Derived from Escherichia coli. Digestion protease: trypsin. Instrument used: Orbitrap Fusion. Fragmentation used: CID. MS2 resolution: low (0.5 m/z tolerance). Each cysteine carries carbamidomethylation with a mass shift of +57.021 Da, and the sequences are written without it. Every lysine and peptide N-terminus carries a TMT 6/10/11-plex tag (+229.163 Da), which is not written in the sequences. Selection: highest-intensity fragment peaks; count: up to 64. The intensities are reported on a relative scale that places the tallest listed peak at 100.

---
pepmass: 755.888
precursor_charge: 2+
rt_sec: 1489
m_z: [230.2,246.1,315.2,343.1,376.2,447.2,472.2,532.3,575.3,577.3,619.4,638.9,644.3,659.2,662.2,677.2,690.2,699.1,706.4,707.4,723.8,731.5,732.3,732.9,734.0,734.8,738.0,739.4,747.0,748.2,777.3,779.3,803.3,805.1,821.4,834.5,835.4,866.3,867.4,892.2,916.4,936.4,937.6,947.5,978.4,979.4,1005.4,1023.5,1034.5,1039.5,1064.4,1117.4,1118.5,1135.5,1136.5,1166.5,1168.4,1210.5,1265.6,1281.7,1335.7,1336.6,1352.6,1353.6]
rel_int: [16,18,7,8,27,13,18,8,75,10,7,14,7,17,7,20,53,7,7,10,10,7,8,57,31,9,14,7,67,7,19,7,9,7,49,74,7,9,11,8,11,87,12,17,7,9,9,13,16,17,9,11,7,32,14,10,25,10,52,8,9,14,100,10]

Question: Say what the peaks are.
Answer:
| m/z | ion |
|---|---|
| 246.1 | y2 |
| 575.3 | y5 |
| 690.2 | y6 |
| 892.2 | y8 |
| 447.2 | y8^2 |
| 1039.5 | y9 |
| 1168.4 | y10 |
| 343.1 | b1 |
| 472.2 | b2 |
| 619.4 | b3 |
| 706.4 | b4 |
| 821.4 | b5 |
| 936.4 | b6 |
| 1023.5 | b7 |
| 1265.6 | b9 |
| 1336.6 | b10 |
| 803.3 | b5-H2O |
| 1005.4 | b7-H2O |
| 315.2 | a1 |
| 747.0 | precursor-H2O^2 |
| 937.6 | b6+i |

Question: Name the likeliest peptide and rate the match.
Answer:
#1 IEFSDDSIEAR, 99%

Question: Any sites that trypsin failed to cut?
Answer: None present.

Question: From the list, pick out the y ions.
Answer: y2, y5, y6, y8, y9 and y10.

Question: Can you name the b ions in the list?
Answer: b1, b2, b3, b4, b5, b6, b7, b9 and b10.